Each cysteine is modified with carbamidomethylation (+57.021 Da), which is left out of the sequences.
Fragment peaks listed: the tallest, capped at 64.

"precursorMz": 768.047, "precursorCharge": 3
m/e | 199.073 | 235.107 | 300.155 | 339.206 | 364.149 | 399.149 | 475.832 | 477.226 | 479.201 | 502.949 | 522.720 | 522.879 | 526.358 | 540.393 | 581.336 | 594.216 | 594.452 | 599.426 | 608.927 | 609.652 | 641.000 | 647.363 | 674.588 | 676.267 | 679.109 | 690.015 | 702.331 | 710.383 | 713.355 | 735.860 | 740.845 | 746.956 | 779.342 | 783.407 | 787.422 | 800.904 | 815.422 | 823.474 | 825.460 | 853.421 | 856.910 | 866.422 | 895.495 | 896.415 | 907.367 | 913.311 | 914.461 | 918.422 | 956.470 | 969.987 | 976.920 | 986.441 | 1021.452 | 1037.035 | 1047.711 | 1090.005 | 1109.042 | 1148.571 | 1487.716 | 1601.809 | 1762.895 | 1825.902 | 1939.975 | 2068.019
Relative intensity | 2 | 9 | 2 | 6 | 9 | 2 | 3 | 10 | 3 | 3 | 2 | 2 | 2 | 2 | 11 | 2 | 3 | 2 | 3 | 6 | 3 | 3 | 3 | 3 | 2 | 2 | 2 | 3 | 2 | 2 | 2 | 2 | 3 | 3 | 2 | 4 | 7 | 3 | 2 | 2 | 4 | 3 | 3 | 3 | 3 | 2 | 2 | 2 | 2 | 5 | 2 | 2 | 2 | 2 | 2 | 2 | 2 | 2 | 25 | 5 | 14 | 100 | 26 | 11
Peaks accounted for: 581.336 is y5 | 710.383 is y6 +E | 823.474 is y7 +L | 1487.716 is y13 | 800.904 is y14²⁺ +L | 1825.902 is y16 +PQ | 969.987 is y17²⁺ +L | 2068.019 is y18 +E | 690.015 is y18³⁺ | 235.107 is b2 +SF | 364.149 is b3 +E | 477.226 is b4 +L | 702.331 is b6 +PQ | 815.422 is b7 +L | 735.860 is y13-NH3²⁺ | 300.155 is DAL internal | 594.216 is PYAM[Oxidation]D internal
Plausible peptides:
- SFELPQLPYAM[Oxidation]DALEPHISK - 0.90
Chemical formula: C105H160N24O32S | Theoretical neutral mass: 2301.1351 Da | Bonds covered: 8 of 19 | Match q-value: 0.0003 | Precursor neutral mass: 2301.119 Da

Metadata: Enzymatic digestion was performed using trypsin. Recorded on timsTOF Pro.